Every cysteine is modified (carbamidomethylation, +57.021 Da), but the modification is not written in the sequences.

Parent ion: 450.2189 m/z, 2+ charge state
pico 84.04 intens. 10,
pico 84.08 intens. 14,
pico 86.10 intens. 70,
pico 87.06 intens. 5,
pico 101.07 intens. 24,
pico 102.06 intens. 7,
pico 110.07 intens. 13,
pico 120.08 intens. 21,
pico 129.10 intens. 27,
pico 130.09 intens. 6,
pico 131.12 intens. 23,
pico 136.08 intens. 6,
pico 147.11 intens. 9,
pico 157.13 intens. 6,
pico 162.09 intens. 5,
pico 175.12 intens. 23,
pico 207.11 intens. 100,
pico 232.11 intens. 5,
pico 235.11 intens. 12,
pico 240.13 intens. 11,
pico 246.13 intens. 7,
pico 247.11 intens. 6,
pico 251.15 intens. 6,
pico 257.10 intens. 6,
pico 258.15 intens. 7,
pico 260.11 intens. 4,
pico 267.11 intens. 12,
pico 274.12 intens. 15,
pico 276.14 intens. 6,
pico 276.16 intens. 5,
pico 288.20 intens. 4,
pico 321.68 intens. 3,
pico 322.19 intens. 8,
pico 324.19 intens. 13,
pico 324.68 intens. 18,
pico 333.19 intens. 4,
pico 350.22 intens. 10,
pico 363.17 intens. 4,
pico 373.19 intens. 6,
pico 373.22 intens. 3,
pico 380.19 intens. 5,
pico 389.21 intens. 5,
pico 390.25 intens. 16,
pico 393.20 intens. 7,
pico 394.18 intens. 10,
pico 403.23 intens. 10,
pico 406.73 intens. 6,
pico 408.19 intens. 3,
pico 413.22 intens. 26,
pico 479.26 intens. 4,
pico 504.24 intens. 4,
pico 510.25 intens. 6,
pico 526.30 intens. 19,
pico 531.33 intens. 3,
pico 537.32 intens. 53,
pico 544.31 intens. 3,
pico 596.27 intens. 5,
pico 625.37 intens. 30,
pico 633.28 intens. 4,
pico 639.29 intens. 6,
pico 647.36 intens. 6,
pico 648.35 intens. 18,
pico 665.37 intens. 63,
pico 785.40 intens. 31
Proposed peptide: unidentified

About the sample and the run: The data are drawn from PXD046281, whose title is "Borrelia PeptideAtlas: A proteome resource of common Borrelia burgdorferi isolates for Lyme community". The sample was prepared from Borreliella burgdorferi. Experimental condition: run type: fraction series; strain: B31-5A4; extract: total proteome, high pH reversed-phase fractionation; fraction: fraction 3.